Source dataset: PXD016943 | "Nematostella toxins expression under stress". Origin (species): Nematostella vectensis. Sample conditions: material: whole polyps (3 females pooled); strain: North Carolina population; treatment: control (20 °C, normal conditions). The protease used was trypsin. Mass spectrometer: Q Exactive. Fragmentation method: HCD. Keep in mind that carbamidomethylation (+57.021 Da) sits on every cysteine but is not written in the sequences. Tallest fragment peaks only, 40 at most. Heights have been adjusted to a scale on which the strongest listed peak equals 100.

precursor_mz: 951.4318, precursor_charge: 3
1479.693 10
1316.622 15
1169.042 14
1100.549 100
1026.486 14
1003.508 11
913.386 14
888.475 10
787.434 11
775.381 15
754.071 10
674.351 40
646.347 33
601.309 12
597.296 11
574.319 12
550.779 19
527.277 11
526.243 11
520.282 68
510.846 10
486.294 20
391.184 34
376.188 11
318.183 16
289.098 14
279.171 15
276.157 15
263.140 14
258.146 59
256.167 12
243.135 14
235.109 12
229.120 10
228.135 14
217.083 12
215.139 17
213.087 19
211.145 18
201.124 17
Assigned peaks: y2 +EK at 276.16; y3 +D at 391.18; y6 +AAI at 646.35; y7 +E at 775.38; y8 +I at 888.48; y9 +D at 1003.51; y10 +P at 1100.55; y10++ at 550.78; y11++ +T at 601.31; y12 +D at 1316.62; y13 +Y at 1479.69; b8 at 913.39; b9 +I at 1026.49; y2-H2O at 258.15; int(DI-CO) at 201.12; int(PD) at 213.09; int(IE-CO) at 215.14; int(ES) at 217.08; int(QV) at 228.14; int(DI) at 229.12; int(IE) at 243.14; int(AAI) at 256.17; int(CQ) at 289.10
Interpretation: AGSYFCQVIESMYDTPDIEAAIDEK, probability 0.99
PTMs: only the fixed ones; Formula: C124H186N28O45S2; Error: +5.9 ppm; Explained intensity: 62%; Residues the ladder does not order: A1-V8, E10-M12, A20-I22, E24-K25